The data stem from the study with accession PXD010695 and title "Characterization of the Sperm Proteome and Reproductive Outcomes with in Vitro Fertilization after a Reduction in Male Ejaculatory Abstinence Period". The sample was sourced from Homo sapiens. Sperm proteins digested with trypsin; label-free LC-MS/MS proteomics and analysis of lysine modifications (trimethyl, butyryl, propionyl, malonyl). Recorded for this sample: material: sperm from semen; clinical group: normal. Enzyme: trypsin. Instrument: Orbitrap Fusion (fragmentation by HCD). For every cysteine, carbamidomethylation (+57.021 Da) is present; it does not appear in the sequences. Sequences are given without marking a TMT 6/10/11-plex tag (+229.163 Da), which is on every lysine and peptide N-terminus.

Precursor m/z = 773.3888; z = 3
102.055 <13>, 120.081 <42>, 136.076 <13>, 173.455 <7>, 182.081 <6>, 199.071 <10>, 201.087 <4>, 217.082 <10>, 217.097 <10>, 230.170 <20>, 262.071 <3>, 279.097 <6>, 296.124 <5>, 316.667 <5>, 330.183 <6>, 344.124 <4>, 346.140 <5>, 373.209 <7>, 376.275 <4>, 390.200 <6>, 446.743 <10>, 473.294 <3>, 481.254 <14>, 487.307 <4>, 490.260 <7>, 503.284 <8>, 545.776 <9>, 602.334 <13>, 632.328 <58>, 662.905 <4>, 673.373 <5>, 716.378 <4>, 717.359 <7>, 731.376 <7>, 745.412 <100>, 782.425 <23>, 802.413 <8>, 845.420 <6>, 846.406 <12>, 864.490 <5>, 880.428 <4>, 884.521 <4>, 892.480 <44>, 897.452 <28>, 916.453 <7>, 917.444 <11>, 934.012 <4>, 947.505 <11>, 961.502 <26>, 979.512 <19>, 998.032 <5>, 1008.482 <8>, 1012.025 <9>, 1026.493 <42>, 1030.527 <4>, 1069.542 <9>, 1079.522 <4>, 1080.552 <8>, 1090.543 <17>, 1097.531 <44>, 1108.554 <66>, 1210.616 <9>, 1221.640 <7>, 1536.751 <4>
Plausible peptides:
#1 CLELFSELAEDKENY, probability 0.90
Mods: only the fixed ones | Elemental formula: C97[13C]8H162N20[15N]2O34S | Monoisotopic mass: 2317.1554 Da | Intensity explained: 80% | Precursor neutral mass: 2317.145 Da | Order taken from the database: none
Fragment ions: imm(E) (102.06), imm(F) (120.08), imm(Y) (136.08), y1 (182.08), SE-H2O internal (199.07), AE internal (201.09), SE internal (217.08), tag ion (230.17), y2-NH3 (279.10), y2 (296.12), b1 (390.20), DK internal (473.29), KE internal (487.31), b2 (503.28), EDK internal (602.33), b3 (632.33), AEDK internal (673.37), DKEN internal (716.38), EDKE internal (731.38), b4 (745.41), y4 (782.43), a5 (864.49), y5-NH3 (880.43), b5 (892.48), y5 (897.45), b12(2+) (947.51), b6-H2O (961.50), b6 (979.51), y6-H2O (1008.48), b13(2+) (1012.03), y6 (1026.49), y7-H2O (1079.52), b7-H2O (1090.54), y7 (1097.53), b7 (1108.55), y8 (1210.62), b8 (1221.64), b11 (1536.75)